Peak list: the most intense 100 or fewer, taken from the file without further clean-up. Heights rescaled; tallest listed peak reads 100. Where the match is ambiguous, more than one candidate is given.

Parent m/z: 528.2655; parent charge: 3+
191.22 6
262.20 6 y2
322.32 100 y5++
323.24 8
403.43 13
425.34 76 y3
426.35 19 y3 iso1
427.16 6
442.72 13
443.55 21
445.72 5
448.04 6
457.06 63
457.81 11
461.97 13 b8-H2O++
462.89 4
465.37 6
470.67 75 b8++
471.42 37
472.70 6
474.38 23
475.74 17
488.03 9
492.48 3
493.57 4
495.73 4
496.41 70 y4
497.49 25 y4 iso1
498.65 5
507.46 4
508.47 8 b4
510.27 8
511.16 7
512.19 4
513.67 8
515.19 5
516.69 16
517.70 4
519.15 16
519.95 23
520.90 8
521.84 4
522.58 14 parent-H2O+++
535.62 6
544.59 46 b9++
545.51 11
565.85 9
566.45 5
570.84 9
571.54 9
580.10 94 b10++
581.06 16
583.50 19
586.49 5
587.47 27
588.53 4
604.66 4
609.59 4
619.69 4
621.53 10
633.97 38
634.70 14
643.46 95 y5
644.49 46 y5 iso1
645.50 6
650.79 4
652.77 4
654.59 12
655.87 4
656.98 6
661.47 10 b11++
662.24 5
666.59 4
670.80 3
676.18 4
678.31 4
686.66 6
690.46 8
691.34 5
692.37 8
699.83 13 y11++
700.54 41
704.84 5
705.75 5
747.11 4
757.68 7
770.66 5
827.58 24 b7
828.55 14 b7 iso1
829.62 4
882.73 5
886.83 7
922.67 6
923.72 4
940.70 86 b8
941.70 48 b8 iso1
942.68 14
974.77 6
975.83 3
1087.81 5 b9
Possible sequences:
1. AIWHFDGIFAYSR (confidence 0.99)
PTMs: none
Monoisotopic mass: 1581.7728 Da
Intensity explained: 54%
Neutral mass: 1581.775 Da

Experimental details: The origin of the sample is Selaginella moellendorffii. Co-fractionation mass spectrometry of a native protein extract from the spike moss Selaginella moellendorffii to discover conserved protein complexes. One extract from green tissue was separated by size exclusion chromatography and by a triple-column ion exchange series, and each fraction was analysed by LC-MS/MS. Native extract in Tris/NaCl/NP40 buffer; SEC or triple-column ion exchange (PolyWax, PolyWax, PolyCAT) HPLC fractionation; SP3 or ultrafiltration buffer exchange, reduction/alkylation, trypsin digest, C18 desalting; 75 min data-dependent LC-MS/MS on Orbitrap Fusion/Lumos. The sample: run type: fraction series; material: green tissue; extract: native protein extract, size exclusion chromatography; fraction: SEC fraction 23. Digested with trypsin. Instrument used: Orbitrap Fusion Lumos. Fragment m/z values are accurate only to about 0.5.